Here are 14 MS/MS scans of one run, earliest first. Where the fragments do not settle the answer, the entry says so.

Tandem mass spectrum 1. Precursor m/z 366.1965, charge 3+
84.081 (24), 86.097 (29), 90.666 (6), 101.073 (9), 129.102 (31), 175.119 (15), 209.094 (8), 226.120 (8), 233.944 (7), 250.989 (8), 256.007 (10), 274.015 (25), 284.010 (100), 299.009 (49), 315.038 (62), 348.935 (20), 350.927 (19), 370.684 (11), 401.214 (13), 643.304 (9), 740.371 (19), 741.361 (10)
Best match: IDKPGANPER - high
Theoretical neutral mass: 1095.5673 Da | Neutral mass: 1095.568 Da
Fragment annotation: [(175.119, "y1"), (401.214, "y3"), (643.304, "y6"), (740.371, "y7"), (370.684, "y7^2"), (84.081, "immonium K-17"), (86.097, "immonium L/I")]

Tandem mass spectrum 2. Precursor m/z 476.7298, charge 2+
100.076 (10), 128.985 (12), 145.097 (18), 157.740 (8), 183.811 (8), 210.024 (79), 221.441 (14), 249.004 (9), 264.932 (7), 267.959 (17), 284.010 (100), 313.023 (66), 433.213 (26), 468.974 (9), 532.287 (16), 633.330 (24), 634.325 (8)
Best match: ATM(ox)TVNSGR - high
Theoretical neutral mass: 951.4444 Da | Neutral mass: 951.445 Da
Fragment annotation: [(433.213, "y4"), (532.287, "y5"), (633.330, "y6"), (145.097, "a2")]

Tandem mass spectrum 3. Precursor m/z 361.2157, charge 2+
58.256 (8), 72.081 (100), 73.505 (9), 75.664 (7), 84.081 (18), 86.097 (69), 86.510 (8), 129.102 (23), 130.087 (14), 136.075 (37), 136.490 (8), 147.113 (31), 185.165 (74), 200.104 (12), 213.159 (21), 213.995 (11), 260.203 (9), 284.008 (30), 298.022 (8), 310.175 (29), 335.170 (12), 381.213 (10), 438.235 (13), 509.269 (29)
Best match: VLAGAYK - very high
Theoretical neutral mass: 720.4170 Da | Neutral mass: 720.417 Da
Fragment annotation: [(147.113, "y1"), (310.175, "y2"), (381.213, "y3"), (438.235, "y4"), (509.269, "y5"), (213.159, "b2"), (129.102, "y1-18"), (130.087, "y1-17"), (185.165, "a2"), (200.104, "AGA internal"), (72.081, "immonium V"), (84.081, "immonium K-17"), (86.097, "immonium L/I"), (136.075, "immonium Y")]

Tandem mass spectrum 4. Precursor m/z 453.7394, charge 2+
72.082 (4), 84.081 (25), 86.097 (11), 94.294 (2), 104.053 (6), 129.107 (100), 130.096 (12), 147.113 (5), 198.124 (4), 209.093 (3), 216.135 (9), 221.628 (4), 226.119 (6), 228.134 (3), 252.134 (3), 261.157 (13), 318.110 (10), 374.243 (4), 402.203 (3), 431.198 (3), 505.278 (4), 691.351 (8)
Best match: SKADMLNK - very high
Theoretical neutral mass: 905.4641 Da | Neutral mass: 905.464 Da
Fragment annotation: [(147.113, "y1"), (261.157, "y2"), (374.243, "y3"), (505.278, "y4"), (691.351, "y6"), (216.135, "b2"), (402.203, "b4"), (198.124, "b2-18"), (431.198, "ADML internal"), (84.081, "immonium K-17"), (86.097, "immonium L/I"), (104.053, "immonium M")]

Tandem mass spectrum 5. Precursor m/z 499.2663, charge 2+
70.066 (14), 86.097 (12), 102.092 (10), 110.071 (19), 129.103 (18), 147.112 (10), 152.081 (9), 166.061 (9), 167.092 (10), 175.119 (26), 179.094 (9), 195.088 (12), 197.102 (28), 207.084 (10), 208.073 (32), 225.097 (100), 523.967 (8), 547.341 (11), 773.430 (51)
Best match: SHPEMIKR - high
Theoretical neutral mass: 996.5175 Da | Neutral mass: 996.518 Da
Fragment annotation: [(175.119, "y1"), (547.341, "y4"), (773.430, "y6"), (225.097, "b2"), (207.084, "b2-18"), (197.102, "a2"), (70.066, "immonium P"), (86.097, "immonium L/I"), (110.071, "immonium H")]

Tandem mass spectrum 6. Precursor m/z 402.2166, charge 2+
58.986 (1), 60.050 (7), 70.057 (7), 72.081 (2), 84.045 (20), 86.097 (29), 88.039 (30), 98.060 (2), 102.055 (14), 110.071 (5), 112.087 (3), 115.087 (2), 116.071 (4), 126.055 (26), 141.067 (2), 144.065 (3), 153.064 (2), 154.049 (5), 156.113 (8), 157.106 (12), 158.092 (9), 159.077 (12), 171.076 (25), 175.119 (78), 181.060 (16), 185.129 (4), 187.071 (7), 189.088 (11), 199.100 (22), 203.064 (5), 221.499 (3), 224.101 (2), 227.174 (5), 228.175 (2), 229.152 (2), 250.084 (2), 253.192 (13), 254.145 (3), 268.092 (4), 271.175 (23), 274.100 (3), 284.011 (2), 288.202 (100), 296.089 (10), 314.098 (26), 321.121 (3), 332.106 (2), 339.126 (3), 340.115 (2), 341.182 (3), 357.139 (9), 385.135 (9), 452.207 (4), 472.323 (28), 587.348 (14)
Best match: ESDAILR - high
Theoretical neutral mass: 802.4185 Da | Neutral mass: 802.419 Da
Fragment annotation: [(175.119, "y1"), (288.202, "y2"), (472.323, "y4"), (587.348, "y5"), (332.106, "b3"), (157.106, "y1-18"), (158.092, "y1-17"), (271.175, "y2-17"), (314.098, "b3-18"), (385.135, "b4-18"), (102.055, "a1"), (189.088, "a2"), (159.077, "DA-28 internal"), (185.129, "AI internal"), (187.071, "DA internal"), (203.064, "SD internal"), (227.174, "IL internal"), (274.100, "SDA internal"), (84.045, "immonium E-18"), (86.097, "immonium L/I"), (88.039, "immonium D"), (112.087, "immonium R-17")]

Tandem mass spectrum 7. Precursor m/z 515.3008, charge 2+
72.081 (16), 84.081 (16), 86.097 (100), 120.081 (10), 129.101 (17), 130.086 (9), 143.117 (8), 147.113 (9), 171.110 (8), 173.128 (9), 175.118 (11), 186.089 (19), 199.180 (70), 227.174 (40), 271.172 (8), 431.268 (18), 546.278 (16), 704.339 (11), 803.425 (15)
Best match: IIVASDNVAK - high
Theoretical neutral mass: 1028.5866 Da | Neutral mass: 1028.587 Da
Fragment annotation: [(147.113, "y1"), (431.268, "y4"), (546.278, "y5"), (803.425, "y8"), (227.174, "b2"), (129.101, "y1-18"), (130.086, "y1-17"), (199.180, "a2"), (72.081, "immonium V"), (84.081, "immonium K-17"), (86.097, "immonium L/I")]

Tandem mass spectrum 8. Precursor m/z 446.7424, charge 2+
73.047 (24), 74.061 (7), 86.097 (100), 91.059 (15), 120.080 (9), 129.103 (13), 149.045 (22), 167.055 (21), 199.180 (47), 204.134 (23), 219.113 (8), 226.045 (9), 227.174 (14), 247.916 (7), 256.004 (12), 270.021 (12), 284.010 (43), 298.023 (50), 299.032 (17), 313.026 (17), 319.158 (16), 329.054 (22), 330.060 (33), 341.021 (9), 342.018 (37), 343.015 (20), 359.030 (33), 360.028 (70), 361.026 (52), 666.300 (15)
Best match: ILAFEDGK - high
Theoretical neutral mass: 891.4702 Da | Neutral mass: 891.470 Da
Fragment annotation: [(204.134, "y2"), (319.158, "y3"), (666.300, "y6"), (227.174, "b2"), (129.103, "y1-18"), (199.180, "a2"), (86.097, "immonium L/I"), (120.080, "immonium F")]

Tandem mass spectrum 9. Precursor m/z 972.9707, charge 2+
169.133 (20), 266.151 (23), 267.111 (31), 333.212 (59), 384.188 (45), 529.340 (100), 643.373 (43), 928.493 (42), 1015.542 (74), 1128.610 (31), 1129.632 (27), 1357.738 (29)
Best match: VGDGMQDNLSGVENPVSVK - high
Theoretical neutral mass: 1943.9259 Da | Neutral mass: 1943.927 Da
Fragment annotation: [(333.212, "y3"), (529.340, "y5"), (643.373, "y6"), (928.493, "y9"), (1015.542, "y10"), (1128.610, "y11")]

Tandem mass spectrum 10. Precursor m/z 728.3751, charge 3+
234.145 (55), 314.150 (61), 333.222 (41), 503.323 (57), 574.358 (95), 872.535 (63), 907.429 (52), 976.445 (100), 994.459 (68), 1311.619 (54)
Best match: AVVHGDVDGGSVM(ox)AGQIAGLVSK - high
Theoretical neutral mass: 2182.1052 Da | Neutral mass: 2182.103 Da
Fragment annotation: [(234.145, "y2"), (503.323, "y5"), (574.358, "y6"), (872.535, "y9"), (907.429, "b10"), (994.459, "b11"), (1311.619, "b14"), (976.445, "b11-18")]

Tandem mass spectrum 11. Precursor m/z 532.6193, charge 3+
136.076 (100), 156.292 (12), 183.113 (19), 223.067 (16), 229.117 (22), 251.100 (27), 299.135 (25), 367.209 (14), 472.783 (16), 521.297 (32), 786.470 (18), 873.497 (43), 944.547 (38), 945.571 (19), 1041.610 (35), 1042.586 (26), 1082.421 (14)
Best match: IDYYPASLEQLKR - high
Theoretical neutral mass: 1594.8355 Da | Neutral mass: 1594.836 Da
Fragment annotation: [(786.470, "y6"), (873.497, "y7"), (944.547, "y8"), (472.783, "y8^2"), (1041.610, "y9"), (521.297, "y9^2"), (229.117, "b2"), (136.076, "immonium Y")]

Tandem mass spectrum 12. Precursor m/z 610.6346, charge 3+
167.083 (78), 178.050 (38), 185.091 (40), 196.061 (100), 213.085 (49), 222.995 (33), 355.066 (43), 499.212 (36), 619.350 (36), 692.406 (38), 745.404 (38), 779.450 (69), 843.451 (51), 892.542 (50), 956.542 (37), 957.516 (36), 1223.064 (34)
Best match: EM(ox)PSDAQVISHALM(ox)LR - low
Neutral mass: 1828.882 Da
Fragment annotation: [(619.350, "y5"), (843.451, "y7"), (956.542, "y8"), (779.450, "y7-64"), (892.542, "y8-64"), (213.085, "b2-64")]

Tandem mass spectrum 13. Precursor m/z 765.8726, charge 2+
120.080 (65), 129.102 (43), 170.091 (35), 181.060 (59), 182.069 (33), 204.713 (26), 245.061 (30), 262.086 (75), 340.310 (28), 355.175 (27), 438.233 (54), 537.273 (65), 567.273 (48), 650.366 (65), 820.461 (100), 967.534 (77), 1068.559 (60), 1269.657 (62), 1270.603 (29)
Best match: NM(ox)NSTFGLIFSQR - high
Theoretical neutral mass: 1529.7297 Da | Neutral mass: 1529.731 Da
Fragment annotation: [(537.273, "y4"), (650.366, "y5"), (820.461, "y7"), (967.534, "y8"), (1269.657, "y11"), (262.086, "b2"), (245.061, "b2-17"), (120.080, "immonium F")]

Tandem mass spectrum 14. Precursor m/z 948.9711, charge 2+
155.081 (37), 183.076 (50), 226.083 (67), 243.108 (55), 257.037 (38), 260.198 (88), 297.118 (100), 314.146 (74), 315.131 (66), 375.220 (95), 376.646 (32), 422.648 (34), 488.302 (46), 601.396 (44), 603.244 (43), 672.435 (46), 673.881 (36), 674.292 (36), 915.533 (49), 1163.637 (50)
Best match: EANQYQTFNEALIDLK - high
Theoretical neutral mass: 1895.9265 Da | Neutral mass: 1895.928 Da
Fragment annotation: [(260.198, "y2"), (375.220, "y3"), (488.302, "y4"), (601.396, "y5"), (672.435, "y6"), (1163.637, "y10"), (315.131, "b3"), (183.076, "b2-18"), (297.118, "b3-18"), (243.108, "NQ internal"), (314.146, "ANQ internal")]

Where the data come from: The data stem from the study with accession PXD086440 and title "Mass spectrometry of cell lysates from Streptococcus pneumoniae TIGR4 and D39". The study's record names Streptococcus pneumoniae TIGR4 and Streptococcus pneumoniae D39. The protease used was trypsin. The peptides were measured on Q Exactive HF.